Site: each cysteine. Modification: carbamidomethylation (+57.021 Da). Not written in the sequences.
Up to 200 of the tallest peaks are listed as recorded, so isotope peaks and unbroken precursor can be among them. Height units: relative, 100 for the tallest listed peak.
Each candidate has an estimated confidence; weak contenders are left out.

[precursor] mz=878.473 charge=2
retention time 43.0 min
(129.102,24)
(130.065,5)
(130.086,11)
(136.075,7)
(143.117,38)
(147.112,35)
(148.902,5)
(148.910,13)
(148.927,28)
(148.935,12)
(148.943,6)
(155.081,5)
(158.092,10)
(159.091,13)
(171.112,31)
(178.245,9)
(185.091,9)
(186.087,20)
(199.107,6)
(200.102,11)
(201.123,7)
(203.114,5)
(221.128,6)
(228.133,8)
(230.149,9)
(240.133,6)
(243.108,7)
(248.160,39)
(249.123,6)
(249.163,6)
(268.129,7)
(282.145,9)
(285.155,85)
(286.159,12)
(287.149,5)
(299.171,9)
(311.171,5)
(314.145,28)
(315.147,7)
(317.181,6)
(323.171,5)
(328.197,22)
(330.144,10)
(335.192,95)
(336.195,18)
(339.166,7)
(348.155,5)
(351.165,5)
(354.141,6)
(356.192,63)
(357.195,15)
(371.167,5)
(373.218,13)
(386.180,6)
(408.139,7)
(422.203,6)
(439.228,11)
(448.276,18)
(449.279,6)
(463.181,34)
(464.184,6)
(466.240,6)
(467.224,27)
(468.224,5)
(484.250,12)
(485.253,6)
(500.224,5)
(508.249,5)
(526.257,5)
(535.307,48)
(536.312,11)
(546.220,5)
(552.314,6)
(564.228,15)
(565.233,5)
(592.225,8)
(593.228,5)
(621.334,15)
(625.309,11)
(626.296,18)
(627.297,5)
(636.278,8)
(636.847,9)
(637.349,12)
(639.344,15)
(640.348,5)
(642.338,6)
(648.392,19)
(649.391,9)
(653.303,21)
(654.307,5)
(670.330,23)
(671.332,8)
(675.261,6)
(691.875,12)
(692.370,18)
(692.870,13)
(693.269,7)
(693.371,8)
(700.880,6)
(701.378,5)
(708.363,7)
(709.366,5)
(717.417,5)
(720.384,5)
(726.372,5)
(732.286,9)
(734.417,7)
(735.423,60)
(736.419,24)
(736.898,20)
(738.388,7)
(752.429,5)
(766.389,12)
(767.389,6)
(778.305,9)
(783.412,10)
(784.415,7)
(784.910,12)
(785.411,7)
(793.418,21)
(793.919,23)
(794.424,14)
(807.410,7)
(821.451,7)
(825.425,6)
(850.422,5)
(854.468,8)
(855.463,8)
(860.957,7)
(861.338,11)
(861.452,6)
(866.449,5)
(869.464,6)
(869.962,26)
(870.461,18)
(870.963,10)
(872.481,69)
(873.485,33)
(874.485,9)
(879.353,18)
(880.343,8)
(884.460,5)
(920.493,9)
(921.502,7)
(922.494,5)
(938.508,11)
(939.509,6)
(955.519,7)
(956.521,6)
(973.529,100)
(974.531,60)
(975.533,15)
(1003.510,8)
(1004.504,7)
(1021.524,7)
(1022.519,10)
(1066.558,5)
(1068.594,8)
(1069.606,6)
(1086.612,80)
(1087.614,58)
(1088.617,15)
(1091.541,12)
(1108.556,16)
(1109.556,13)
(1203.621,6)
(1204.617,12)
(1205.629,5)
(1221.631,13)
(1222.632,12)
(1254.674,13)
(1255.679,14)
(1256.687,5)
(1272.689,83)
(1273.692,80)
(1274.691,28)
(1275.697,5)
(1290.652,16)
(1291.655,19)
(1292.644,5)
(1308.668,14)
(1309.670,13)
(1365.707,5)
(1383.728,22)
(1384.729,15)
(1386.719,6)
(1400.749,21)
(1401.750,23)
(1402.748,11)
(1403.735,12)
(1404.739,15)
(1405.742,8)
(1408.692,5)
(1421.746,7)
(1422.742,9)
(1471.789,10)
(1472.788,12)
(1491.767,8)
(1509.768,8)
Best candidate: GLNAQWLTHSLSISTK
How sure: 0.99
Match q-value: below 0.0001 | Residues whose order the peaks leave open: G1-L2
Peak assignments: {"973.529": "y9", "335.192": "y3", "285.155": "b3", "1272.689": "y11", "1086.612": "y10", "1273.692": "y11 iso1", "872.481": "y8", "356.192": "b4", "735.423": "y7", "974.531": "y9 iso1", "1087.614": "y10 iso1", "535.307": "y5", "248.160": "y2", "143.117": "a2", "147.112": "y1", "873.485": "y8 iso1", "171.112": "b2", "314.145": "internal-NAQ", "1274.691": "y11 iso2", "467.224": "b5-NH3", "869.962": "parent-NH3 2+", "736.419": "y7 iso1", "129.102": "y1-H2O", "670.330": "b6", "793.919": "y14 2+ iso1", "1401.750": "y12 iso1", "328.197": "a4", "1383.728": "y12-NH3", "793.418": "y14 2+", "1400.749": "y12", "653.303": "b6-NH3", "186.087": "internal-NA", "1291.655": "b12-H2O iso1", "648.392": "y6", "870.461": "parent-NH3 2+ iso1", "448.276": "y4", "336.195": "y3 iso1", "692.370": "y12-NH3 2+", "1290.652": "b12-H2O", "1108.556": "b10", "975.533": "y9 iso2", "357.195": "b4 iso1", "1404.739": "b13-H2O iso1", "1088.617": "y10 iso2", "1384.729": "y12-NH3 iso1", "1255.679": "y11-H2O iso1", "1308.668": "b12", "794.424": "y14 2+ iso2", "159.091": "imm. W", "1109.556": "b10 iso1", "692.870": "y12-NH3 2+ iso1", "1309.670": "b12 iso1", "1221.631": "b11", "1254.674": "y11-H2O", "1403.735": "b13-H2O", "784.910": "y14-NH3 2+", "691.875": "y12-H2O 2+", "766.389": "b7-NH3", "286.159": "b3 iso1", "1222.632": "b11 iso1", "637.349": "y11 2+ iso1", "1204.617": "b11-NH3", "484.250": "b5", "1472.788": "y13 iso1", "439.228": "internal-LTHS", "130.086": "y1-NH3", "200.102": "internal-AQ", "1402.748": "y12 iso2", "536.312": "y5 iso1", "158.092": "internal-NA-CO", "870.963": "parent-NH3 2+ iso2", "783.412": "b7", "1471.789": "y13", "649.391": "y6 iso1", "874.485": "y8 iso2", "230.149": "y2-H2O", "299.171": "internal-LNA", "636.847": "y11 2+", "1422.742": "b13 iso1", "1405.742": "b13-H2O iso2", "1068.594": "y10-H2O", "228.133": "internal-LN", "671.332": "b6 iso1", "1003.510": "b9-H2O", "854.468": "y8-H2O", "1491.767": "b14-NH3", "693.371": "y12-NH3 2+ iso2", "784.415": "b7 iso1", "1021.524": "b9", "955.519": "y9-H2O", "785.411": "y14-NH3 2+ iso1", "201.123": "internal-SL", "1421.746": "b13", "339.166": "b4-NH3", "268.129": "b3-NH3", "315.147": "internal-QW", "485.253": "b5 iso1", "449.279": "y4 iso1", "317.181": "y3-H2O", "956.521": "y9-H2O iso1", "386.180": "internal-AQW", "1069.606": "y10-H2O iso1", "249.163": "y2 iso1", "642.338": "a6", "869.464": "parent-H2O 2+", "767.389": "b7-NH3 iso1", "466.240": "b5-H2O", "1203.621": "b11-H2O", "700.880": "y12 2+", "468.224": "b5-NH3 iso1", "654.307": "b6-NH3 iso1", "701.378": "y12 2+ iso1", "1205.629": "b11-NH3 iso1", "717.417": "y7-H2O", "884.460": "b8", "287.149": "internal-QW-CO", "1256.687": "y11-H2O iso2", "866.449": "b8-H2O", "500.224": "internal-NAQW", "1275.697": "y11 iso3"}

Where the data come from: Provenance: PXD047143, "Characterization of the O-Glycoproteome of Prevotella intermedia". Species of origin: Prevotella intermedia ATCC 25611 = DSM 20706. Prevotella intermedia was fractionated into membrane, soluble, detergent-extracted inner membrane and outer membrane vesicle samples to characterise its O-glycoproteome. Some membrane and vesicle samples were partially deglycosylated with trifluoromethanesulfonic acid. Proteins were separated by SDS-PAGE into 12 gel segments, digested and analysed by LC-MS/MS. Proteins were proteolysed with trypsin. Mass spectrometer used: Orbitrap Fusion Lumos.